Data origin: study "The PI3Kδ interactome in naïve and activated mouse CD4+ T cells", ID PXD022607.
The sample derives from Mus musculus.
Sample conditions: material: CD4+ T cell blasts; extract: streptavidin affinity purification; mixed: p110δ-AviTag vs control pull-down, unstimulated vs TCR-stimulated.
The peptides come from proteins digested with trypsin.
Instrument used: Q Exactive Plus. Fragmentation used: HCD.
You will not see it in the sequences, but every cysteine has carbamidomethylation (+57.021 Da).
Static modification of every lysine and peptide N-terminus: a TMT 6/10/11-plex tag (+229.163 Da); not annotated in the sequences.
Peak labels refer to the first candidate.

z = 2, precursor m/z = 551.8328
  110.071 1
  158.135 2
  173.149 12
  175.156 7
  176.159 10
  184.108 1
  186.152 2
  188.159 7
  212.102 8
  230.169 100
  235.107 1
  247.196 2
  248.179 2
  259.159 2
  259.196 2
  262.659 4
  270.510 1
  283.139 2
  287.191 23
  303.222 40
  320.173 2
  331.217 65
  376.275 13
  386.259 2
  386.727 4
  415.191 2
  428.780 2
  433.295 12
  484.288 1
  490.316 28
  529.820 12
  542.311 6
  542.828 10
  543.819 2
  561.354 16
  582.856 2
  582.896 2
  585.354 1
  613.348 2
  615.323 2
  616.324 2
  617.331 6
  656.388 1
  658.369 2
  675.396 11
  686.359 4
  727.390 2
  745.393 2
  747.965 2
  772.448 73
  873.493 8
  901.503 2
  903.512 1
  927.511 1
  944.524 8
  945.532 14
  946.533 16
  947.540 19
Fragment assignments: 184.108: internal-PN-CO; 212.102: internal-PN; 230.169: whole tag; 283.139: internal-PNA; 303.222: a1; 331.217: b1; 376.275: y1; 386.727: y6 2+; 433.295: y2; 490.316: y3; 542.311: b3; 542.828: parent-H2O 2+; 561.354: y4; 585.354: a4; 613.348: b4; 658.369: y5-NH3; 675.396: y5; 727.390: b6; 772.448: y6
Proposed peptide: TPNAGGK
Reliability: very strong, 99%
Formula: C42[13C]8H85N11[15N]2O14
Precursor mass error: -3.4 ppm
Intensity explained: 67%
Backbone bonds with an ion: 6 of 6
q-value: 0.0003
Protein match: Zinc finger CCCH domain-containing protein 4 (Zc3h4, Q6ZPZ3)
Organism: Mus musculus
Residues the ladder does not order: none